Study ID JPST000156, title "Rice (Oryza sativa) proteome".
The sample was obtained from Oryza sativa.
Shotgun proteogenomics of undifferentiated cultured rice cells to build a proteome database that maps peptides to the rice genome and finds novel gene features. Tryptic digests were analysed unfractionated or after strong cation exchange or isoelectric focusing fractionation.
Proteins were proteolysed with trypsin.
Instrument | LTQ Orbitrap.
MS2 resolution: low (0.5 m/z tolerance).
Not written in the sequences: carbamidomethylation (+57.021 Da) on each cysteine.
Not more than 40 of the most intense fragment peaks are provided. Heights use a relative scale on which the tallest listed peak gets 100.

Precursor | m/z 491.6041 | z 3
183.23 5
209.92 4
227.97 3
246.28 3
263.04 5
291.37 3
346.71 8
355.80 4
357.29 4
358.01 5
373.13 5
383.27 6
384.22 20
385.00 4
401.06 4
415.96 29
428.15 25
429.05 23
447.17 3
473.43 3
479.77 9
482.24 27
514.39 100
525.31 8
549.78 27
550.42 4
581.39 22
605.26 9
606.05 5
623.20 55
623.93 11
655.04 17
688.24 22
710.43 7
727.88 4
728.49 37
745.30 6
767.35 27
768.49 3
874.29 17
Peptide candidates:
- QVFAPYGEVVHVK: 0.99
Formula: C70H105N17O18; Intensity explained: 69%; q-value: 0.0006; Observed mass: 1471.790 Da; Residues the ladder does not order: Q1-V2, P5-Y6, V12-K13
Ions assigned: 246.28 is y2 | 383.27 is y3 | 482.24 is y4 | 581.39 is y5 | 291.37 is y5^2 | 710.43 is y6 | 355.80 is y6^2 | 767.35 is y7 | 384.22 is y7^2 | 514.39 is y9^2 | 549.78 is y10^2 | 623.20 is y11^2 | 415.96 is y11^3 | 346.71 is y6-H2O^2 | 357.29 is b3-H2O | 428.15 is b4-H2O | 525.31 is b5-H2O | 605.26 is b11-H2O^2 | 655.04 is b12-H2O^2 | 768.49 is y7 13C